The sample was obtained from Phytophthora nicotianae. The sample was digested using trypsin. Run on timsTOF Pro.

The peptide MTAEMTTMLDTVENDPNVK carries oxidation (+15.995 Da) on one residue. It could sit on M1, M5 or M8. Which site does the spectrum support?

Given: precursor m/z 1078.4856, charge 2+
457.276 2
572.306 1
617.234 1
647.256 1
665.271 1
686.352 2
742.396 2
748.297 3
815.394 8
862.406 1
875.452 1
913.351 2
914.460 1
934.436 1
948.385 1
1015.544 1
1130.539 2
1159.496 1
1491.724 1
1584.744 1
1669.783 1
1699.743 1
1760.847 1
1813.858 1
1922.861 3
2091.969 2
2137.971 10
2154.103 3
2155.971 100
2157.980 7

The observation of b6 at 665.271 and y13 at 1491.724 is consistent with M8 and inconsistent with M5. The assignment to M8 agrees with b6 at 665.271, y15++ at 862.406 and y13 at 1491.724, while the assignment to M1 does not. Site assignment: M8 (MTAEMTTM(+15.99)LDTVENDPNVK).

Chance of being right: 99%
Annotated peaks:
  457.276 y4
  572.306 y5
  647.256 b6-H2O
  665.271 b6
  686.352 y6
  748.297 b7-H2O
  815.394 y7
  862.406 y15++
  913.351 b8
  914.460 y8
  1130.539 y10
  1491.724 y13
  2155.971 precursor